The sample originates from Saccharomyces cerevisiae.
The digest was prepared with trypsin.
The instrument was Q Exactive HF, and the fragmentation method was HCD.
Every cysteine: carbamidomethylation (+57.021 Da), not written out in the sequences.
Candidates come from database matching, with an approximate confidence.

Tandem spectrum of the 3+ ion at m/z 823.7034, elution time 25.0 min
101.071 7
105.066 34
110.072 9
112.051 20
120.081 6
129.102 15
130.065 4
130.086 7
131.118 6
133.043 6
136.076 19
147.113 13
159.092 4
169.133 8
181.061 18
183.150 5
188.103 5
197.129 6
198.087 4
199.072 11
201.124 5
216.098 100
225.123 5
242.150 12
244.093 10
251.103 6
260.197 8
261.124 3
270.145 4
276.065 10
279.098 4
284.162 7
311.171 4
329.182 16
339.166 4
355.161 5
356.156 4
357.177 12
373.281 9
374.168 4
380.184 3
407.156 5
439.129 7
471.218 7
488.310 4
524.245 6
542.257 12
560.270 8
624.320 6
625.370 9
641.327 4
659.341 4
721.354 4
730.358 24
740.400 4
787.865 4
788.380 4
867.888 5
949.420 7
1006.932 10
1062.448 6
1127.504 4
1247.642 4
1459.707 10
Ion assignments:
imm Q: 101.071
imm H: 110.072
y1-H2O: 129.102
y1-NH3: 130.086
imm C(cam): 133.043
imm Y: 136.076
y1: 147.113
a2: 188.103
b2-H2O: 198.087
b2-NH3: 199.072
b2: 216.098
internal QL: 242.150
internal QD: 244.093
internal SY: 251.103
y2: 260.197
internal CD: 276.065
internal DY: 279.098
b3-H2O: 311.171
b3: 329.182
internal LQD: 357.177
y3: 373.281
internal QDY: 407.156
internal DYC: 439.129
y4: 488.310
y10++: 624.320
y5: 625.370
y12-H2O++: 721.354
y12++: 730.358
y6: 740.400
y13++: 787.865
y14++: 867.888
y15++: 949.420
y16++: 1006.932
y17-NH3++: 1062.448
y18++: 1127.504
y10: 1247.642
y12: 1459.707
Leading candidate: SQLQDYCDPDSYEKDHDLLK
Match probability: 0.99
Molecular formula: C105H157N27O40S; Error: +3.3 ppm; Intensity explained: 67%; Backbone bonds with an ion: 14 of 19; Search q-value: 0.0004; Protein's organism: Saccharomyces cerevisiae; Measured neutral mass: 2468.088 Da; Termini: one end was not made by the enzyme; Residues the ladder does not order: S1-Q2, P9-D10, S11-K14